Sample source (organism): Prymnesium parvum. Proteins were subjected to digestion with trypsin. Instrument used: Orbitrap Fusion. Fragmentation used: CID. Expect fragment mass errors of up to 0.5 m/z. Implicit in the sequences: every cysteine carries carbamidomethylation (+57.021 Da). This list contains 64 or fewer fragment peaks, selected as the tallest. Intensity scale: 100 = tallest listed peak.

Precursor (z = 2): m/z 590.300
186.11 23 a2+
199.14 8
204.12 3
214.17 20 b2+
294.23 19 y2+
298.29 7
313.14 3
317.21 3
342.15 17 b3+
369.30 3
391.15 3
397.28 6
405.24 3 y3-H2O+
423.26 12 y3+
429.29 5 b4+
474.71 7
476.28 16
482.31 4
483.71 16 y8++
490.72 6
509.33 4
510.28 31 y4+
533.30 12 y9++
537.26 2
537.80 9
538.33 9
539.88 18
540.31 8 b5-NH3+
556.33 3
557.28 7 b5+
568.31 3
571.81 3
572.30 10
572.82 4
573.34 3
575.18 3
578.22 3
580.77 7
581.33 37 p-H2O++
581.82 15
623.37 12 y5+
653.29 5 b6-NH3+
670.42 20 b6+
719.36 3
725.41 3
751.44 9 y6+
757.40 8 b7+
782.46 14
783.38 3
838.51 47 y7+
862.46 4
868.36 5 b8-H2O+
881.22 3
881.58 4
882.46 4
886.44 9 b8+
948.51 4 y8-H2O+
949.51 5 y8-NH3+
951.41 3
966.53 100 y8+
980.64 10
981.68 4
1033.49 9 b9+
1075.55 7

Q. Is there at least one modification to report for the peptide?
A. No, none to report.

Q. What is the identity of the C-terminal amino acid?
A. Lysine, written K.

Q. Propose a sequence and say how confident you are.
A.
1. NVQSQISEFK (confidence 0.99)

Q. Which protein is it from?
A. Acetyl-CoA carboxylase (AB1Y20_014521, A0AB34IBJ9), residues 610 to 619.

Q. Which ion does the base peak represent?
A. m/z 966.53 is assigned as y8+, that is, the last 8 residues (QSQISEFK), charge 1+.

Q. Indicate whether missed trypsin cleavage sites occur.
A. No.